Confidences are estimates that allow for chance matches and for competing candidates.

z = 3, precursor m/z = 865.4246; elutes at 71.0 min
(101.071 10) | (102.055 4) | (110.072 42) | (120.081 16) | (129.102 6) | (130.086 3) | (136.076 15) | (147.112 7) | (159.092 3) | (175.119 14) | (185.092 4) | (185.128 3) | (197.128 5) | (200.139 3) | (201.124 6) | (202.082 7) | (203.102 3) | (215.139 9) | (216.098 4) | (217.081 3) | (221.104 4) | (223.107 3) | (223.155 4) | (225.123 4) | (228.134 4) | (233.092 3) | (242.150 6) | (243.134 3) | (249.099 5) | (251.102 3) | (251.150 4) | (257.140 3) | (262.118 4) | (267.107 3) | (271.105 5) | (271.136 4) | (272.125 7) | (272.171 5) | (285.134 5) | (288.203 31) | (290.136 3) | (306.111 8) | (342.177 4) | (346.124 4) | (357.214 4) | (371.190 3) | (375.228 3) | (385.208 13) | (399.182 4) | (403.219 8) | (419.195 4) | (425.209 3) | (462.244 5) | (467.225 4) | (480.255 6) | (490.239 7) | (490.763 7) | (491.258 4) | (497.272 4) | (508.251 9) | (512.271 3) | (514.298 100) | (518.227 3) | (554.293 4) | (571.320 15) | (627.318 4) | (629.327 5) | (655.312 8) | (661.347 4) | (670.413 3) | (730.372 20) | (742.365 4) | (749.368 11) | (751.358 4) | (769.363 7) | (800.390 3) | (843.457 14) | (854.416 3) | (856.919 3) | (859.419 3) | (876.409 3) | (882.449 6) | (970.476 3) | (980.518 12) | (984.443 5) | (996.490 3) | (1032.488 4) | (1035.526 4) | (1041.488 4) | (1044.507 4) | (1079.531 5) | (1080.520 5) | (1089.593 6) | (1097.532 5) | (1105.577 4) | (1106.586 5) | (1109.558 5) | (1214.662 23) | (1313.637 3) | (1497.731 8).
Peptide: ELQHFNINTPSGFEHITDPELR [99%]
Monoisotopic mass: 2593.2561 Da
Matched intensity: 63%
Bonds covered: 17 of 21
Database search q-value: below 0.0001
Source protein: Transcription factor (stwl, Q24156)
Protein positions: 650-671
Neutral mass: 2593.252 Da
Peak labels:
175.12,y(1)
288.20,y(2)
514.30,y(4)
629.33,y(5)
730.37,y(6)
843.46,y(7)
980.52,y(8)
490.76,y(8)^2
1109.56,y(9)
1313.64,y(11)
1497.73,y(13)
749.37,y(13)^2
856.92,y(15)^2
970.48,y(17)^2
243.13,b(2)
371.19,b(3)
508.25,b(4)
769.36,b(6)
882.45,b(7)
996.49,b(8)
1097.53,b(9)
876.41,b(15)^2
497.27,y(4)-NH3
225.12,b(2)-H2O
490.24,b(4)-H2O
751.36,b(6)-H2O
1079.53,b(9)-H2O
1080.52,b(9)-NH3
102.06,a(1)
215.14,a(2)
480.26,a(4)
859.42,parent-H2O^3
185.09,int. PS
200.14,int. NI-CO
216.10,int. NT
217.08,int. TD
223.16,int. HI-CO
228.13,int. NI
242.15,int. LQ
249.10,int. EH-H2O
251.15,int. HI
257.14,int. HF-CO
262.12,int. FN
267.11,int. EH
285.13,int. HF
342.18,int. NIN
467.23,int. HITD
518.23,int. PSGFE
101.07,Q immonium
110.07,H immonium
120.08,F immonium

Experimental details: Origin (species): Drosophila melanogaster. The proteins had been digested by trypsin. Instrument: Q Exactive (fragmentation by HCD).